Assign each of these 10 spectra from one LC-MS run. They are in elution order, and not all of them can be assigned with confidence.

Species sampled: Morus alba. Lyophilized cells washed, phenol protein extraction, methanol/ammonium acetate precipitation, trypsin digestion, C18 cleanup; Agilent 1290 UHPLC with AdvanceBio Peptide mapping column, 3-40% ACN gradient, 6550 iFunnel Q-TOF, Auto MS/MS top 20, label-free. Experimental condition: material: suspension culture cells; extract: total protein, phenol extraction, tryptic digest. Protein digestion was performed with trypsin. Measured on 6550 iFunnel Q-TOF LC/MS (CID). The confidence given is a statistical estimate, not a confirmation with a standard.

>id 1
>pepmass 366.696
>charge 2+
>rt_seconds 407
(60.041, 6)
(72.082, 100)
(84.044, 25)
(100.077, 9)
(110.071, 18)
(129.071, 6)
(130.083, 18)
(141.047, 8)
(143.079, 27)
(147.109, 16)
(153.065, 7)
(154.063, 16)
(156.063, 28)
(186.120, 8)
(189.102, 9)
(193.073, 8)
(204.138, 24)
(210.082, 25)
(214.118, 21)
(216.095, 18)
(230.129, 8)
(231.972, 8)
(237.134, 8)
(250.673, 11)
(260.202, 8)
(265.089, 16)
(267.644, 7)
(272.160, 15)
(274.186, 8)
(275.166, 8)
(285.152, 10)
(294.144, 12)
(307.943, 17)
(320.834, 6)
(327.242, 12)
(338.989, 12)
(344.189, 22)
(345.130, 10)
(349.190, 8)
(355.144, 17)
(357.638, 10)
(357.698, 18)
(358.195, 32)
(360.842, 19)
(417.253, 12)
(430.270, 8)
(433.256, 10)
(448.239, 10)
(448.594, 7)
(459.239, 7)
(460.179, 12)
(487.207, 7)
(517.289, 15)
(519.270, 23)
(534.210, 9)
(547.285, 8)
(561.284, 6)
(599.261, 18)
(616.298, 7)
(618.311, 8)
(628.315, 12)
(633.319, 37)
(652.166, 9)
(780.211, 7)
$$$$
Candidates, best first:
* VNASVDK: 35%
Fragment annotation: imm(V) = 72.082 | y(6)+ = 633.319 | y(5)+ = 519.270 | b(2)+ = 214.118 | b(3)+ = 285.152 | y(4)+ = 448.239 | y(6)-NH3+ = 616.298

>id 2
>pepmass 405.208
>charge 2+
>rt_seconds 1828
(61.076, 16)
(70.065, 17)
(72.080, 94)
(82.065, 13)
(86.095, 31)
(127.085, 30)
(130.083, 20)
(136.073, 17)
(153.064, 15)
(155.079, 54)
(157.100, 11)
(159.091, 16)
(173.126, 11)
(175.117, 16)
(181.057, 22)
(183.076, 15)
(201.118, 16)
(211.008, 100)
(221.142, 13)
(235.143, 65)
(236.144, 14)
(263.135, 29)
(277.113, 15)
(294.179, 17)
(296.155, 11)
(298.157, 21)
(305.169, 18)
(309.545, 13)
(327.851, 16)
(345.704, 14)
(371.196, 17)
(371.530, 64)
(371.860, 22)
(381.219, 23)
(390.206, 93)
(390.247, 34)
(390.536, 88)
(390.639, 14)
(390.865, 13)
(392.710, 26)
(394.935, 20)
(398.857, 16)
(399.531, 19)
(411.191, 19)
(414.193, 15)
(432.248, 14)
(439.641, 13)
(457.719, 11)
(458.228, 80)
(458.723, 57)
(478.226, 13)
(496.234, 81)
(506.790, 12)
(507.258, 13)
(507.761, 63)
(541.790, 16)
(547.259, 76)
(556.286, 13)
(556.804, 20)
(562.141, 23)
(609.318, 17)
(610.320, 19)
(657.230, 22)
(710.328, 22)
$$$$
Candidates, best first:
* EALDSFK: 65%
Fragment annotation: y(4)+ = 496.234 | imm(L/I) = 86.095 | y(3)+ = 381.219 | y(1)-NH3+ = 130.083 | b(4)-H2O+ = 411.191 | y(5)++ = 305.169 | y(2)+ = 294.179 | y(5)+ = 609.318 | b(2)-H2O+ = 183.076 | y(4)-H2O+ = 478.226 | b(3)-H2O+ = 296.155

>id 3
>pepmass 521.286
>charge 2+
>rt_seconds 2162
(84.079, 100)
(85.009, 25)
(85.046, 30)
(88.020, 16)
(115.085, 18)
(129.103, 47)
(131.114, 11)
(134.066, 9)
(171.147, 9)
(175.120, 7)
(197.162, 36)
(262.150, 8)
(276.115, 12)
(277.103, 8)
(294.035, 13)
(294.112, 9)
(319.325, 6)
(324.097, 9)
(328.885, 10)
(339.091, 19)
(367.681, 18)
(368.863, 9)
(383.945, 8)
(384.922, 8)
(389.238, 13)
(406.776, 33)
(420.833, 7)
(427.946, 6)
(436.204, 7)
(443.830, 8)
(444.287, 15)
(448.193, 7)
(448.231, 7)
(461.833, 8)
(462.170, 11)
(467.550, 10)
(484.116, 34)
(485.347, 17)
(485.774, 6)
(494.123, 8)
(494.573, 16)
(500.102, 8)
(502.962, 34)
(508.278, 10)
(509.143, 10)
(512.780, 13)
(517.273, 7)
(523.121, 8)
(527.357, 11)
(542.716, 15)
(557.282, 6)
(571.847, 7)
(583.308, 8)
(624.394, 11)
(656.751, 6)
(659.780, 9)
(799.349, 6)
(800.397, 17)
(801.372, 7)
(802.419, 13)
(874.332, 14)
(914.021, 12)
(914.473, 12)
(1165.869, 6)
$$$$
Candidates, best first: unidentified

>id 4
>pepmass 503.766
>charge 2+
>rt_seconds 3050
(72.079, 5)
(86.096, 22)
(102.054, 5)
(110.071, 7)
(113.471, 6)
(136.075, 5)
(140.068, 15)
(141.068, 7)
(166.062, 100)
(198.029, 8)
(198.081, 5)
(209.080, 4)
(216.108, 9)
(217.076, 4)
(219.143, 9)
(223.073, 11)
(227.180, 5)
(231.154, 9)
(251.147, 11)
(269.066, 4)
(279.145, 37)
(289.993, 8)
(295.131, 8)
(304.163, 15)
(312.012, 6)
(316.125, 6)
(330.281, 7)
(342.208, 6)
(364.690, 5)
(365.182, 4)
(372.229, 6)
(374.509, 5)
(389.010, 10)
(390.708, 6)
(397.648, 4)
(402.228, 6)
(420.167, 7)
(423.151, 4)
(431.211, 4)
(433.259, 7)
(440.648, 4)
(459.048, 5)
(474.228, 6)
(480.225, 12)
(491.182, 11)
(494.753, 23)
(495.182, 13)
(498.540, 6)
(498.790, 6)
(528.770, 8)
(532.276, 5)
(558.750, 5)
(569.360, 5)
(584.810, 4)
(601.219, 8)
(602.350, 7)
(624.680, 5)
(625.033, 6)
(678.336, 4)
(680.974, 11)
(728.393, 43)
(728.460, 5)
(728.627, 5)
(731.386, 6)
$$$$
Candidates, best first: none found

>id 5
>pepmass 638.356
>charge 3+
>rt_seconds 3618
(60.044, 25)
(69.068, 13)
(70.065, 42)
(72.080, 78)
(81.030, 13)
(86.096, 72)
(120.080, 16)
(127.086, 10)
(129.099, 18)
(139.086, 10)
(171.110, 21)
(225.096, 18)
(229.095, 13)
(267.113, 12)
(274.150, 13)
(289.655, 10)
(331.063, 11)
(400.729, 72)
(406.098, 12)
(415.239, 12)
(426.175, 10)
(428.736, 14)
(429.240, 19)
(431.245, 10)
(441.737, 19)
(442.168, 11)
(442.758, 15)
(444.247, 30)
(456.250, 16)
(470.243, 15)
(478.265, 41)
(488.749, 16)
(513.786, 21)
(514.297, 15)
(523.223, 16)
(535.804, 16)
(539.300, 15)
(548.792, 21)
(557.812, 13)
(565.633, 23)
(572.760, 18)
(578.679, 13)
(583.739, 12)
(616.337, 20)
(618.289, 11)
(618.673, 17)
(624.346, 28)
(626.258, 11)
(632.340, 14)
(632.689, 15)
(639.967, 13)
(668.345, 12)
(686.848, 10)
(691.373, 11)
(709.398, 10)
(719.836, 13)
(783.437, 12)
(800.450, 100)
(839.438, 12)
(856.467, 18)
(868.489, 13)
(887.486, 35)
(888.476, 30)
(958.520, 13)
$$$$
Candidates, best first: no peptide assigned

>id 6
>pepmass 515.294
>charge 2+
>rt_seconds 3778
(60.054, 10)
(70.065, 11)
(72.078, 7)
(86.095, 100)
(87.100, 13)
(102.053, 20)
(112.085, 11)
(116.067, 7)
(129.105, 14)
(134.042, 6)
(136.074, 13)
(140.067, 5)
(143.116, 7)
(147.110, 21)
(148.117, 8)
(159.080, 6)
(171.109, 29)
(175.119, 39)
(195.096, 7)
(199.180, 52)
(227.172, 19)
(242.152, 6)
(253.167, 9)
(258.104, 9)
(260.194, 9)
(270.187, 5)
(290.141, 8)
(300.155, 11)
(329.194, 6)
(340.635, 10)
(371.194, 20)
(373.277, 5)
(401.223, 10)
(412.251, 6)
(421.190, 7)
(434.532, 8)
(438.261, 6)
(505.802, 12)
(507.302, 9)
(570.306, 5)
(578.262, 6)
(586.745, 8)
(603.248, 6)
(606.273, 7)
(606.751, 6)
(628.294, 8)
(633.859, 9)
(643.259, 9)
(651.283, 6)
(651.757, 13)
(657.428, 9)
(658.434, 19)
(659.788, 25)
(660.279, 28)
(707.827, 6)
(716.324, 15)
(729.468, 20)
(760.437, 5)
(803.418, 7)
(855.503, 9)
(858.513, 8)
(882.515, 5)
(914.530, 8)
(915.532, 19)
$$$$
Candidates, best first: not identified

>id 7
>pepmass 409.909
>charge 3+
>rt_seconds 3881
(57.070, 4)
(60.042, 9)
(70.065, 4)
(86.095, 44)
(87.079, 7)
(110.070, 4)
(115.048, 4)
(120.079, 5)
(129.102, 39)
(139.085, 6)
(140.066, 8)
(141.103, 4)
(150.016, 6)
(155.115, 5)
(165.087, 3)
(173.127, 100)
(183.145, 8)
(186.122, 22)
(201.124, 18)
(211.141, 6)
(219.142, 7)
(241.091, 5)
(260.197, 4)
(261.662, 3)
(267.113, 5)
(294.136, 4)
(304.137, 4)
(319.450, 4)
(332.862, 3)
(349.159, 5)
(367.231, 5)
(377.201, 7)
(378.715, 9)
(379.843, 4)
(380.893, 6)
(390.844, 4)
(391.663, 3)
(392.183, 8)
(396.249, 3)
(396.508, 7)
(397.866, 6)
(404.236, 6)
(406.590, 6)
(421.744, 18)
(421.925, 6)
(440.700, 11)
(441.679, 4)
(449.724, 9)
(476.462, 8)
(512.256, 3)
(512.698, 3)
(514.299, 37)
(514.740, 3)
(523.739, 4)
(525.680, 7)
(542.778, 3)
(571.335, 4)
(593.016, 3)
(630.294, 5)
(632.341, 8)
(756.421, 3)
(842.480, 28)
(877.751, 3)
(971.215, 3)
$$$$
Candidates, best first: no reliable match

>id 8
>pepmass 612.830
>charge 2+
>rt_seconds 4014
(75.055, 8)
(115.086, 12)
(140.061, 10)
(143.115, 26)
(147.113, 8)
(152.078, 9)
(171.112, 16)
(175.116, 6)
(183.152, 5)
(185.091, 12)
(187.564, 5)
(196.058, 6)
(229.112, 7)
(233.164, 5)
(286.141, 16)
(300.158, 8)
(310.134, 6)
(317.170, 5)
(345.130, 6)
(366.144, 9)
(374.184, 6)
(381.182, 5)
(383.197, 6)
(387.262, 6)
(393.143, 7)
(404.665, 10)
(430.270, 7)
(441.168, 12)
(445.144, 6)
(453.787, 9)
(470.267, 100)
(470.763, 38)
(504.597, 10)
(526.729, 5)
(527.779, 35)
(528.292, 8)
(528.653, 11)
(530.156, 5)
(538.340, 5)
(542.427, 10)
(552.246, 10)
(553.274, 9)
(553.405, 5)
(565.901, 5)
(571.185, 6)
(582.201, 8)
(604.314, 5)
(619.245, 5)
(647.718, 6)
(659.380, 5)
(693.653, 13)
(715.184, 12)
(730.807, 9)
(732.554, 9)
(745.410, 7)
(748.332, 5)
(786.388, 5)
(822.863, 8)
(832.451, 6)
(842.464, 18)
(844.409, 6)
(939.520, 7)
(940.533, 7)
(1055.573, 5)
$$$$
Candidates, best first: none found

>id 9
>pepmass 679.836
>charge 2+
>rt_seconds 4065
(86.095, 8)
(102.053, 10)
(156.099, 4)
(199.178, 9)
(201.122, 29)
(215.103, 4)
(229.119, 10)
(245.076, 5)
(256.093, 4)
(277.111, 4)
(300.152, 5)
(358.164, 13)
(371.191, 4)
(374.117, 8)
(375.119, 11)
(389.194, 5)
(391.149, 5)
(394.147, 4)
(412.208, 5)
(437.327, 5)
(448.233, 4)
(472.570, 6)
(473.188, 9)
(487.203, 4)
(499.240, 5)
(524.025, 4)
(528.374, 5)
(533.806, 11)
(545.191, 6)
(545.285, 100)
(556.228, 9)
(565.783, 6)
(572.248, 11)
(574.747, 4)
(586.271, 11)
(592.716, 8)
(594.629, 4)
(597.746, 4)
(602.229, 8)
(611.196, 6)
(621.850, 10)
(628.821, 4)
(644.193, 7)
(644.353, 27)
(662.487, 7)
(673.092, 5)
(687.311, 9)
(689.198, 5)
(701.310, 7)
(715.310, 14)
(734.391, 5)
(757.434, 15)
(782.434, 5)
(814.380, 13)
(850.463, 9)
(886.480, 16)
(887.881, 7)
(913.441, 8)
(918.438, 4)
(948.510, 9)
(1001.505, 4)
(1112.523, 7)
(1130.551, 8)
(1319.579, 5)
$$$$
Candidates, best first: unknown

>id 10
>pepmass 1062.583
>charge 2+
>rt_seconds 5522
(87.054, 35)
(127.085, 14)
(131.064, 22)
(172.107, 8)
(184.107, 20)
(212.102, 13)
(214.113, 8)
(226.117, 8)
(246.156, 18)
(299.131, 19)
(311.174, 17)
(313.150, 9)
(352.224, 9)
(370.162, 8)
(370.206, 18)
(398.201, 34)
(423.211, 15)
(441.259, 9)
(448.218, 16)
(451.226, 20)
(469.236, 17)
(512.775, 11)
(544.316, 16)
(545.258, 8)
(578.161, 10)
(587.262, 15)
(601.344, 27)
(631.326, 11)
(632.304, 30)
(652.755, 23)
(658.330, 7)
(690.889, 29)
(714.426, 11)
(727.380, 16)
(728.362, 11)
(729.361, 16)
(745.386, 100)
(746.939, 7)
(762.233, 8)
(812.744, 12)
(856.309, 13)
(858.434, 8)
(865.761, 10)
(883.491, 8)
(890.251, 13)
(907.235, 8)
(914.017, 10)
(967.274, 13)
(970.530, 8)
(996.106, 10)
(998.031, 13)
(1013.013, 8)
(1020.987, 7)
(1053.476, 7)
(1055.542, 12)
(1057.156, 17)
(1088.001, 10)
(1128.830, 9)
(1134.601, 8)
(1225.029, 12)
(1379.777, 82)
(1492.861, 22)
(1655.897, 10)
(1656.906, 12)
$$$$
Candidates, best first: no reliable match